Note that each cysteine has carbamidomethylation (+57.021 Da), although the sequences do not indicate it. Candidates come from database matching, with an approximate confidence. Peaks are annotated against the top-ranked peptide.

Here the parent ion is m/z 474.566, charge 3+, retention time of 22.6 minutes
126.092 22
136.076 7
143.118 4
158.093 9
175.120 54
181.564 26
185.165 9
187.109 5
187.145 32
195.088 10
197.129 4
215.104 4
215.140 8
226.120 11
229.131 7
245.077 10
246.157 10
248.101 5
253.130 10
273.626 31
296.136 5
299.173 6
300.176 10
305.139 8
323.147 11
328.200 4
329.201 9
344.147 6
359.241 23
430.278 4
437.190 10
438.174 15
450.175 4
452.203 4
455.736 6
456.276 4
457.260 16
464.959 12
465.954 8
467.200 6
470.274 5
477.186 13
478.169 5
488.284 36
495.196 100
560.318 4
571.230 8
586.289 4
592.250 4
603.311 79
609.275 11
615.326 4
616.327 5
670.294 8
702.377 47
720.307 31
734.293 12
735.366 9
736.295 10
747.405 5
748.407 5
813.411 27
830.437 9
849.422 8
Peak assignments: 175.120 = y1 | 246.157 = y2 | 359.241 = y3 | 488.284 = y4 | 603.311 = y5 | 702.377 = y6 | 830.437 = y7 | 195.088 = b2 | 323.147 = b3 | 438.174 = b4 | 495.196 = b5 | 248.101 = b5++ | 592.250 = b6 | 720.307 = b7 | 158.093 = y1-NH3 | 229.131 = y2-NH3 | 470.274 = y4-H2O | 586.289 = y5-NH3 | 813.411 = y7-NH3 | 455.736 = y8-NH3++ | 305.139 = b3-H2O | 477.186 = b5-H2O | 478.169 = b5-NH3 | 467.200 = a5 | 187.109 = int VD-CO | 215.104 = int VD | 226.120 = int PQ | 245.077 = int DE | 344.147 = int VDE
Best hit: HGQDGPQVDEIAR (confidence 99%)
Mods: none
Explained intensity: 62%
Bonds covered: 11 of 12
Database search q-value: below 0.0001
Species: Saccharomyces cerevisiae

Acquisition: Source organism: Saccharomyces cerevisiae. Experimental condition: material: cells; medium: medium lacking leucine and uracil. Peptides were generated by digestion with trypsin. The fragmentation method was HCD, and the measurements were made on Orbitrap Eclipse.